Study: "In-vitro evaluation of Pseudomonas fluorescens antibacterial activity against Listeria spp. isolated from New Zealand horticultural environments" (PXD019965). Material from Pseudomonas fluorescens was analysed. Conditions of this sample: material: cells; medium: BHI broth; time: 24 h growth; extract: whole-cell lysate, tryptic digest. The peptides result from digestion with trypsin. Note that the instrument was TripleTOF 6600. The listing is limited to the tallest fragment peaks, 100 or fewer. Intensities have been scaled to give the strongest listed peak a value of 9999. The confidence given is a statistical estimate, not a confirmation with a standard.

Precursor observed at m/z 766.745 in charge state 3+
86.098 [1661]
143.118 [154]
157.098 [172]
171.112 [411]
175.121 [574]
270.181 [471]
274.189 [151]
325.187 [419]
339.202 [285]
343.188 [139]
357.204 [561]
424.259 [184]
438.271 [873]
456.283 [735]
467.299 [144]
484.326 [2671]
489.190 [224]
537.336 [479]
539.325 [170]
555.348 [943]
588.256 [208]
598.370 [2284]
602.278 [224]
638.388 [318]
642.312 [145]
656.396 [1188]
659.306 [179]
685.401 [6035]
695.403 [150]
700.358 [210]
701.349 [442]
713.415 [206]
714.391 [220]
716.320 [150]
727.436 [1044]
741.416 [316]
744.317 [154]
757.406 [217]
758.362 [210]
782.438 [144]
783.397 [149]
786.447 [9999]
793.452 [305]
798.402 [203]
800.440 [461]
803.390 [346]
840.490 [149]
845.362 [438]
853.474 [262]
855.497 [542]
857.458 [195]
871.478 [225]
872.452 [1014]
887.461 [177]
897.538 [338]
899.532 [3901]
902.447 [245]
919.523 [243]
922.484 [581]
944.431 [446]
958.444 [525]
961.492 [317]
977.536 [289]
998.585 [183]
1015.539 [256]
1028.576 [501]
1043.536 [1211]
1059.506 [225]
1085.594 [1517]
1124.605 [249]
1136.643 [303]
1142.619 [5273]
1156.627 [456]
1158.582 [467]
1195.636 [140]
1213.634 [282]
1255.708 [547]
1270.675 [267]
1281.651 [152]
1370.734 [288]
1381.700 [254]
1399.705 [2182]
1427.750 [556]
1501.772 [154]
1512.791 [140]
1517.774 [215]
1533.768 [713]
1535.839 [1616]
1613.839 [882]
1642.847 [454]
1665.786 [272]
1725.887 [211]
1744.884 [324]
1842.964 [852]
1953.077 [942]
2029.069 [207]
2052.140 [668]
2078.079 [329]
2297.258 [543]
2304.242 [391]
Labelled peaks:
mz,ion
175.121,y(1)
274.189,y(2)
484.326,y(4)
598.370,y(5)
685.401,y(6)
786.447,y(7)
899.532,y(8)
1028.576,y(9)
1085.594,y(10)
1142.619,y(11)
1255.708,y(12)
1370.734,y(13)
1427.750,y(14)
714.391,y(14)++
1642.847,y(17)
872.452,y(18)++
1842.964,y(19)
2029.069,y(21)
157.098,b(2)
270.181,b(3)
456.283,b(5)
555.348,b(6)
656.396,b(7)
713.415,b(8)
800.440,b(9)
871.478,b(10)
1043.536,b(12)
1156.627,b(13)
1213.634,b(14)
1270.675,b(15)
1399.705,b(16)
1512.791,b(17)
1613.839,b(18)
467.299,y(4)-NH3
1124.605,y(11)-H2O
1725.887,y(18)-H2O
339.202,b(4)-H2O
438.271,b(5)-H2O
537.336,b(6)-H2O
638.388,b(7)-H2O
695.403,b(8)-H2O
782.438,b(9)-H2O
853.474,b(10)-H2O
1195.636,b(14)-H2O
1381.700,b(16)-H2O
1015.539,a(12)
143.118,int. IG-CO
171.112,int. IG
325.187,int. NPI
424.259,int. NPIV
86.098,Imm-L/I
Peptide call: GVLSVVTGSAGDIGGELTSNPIVR
Confidence: 0.99
Chemical formula: C98H168N28O35; Explained intensity: 75%; Measured neutral mass: 2297.213 Da; Order not shown by the fragments: G1-V2, S4-V5, P21-I22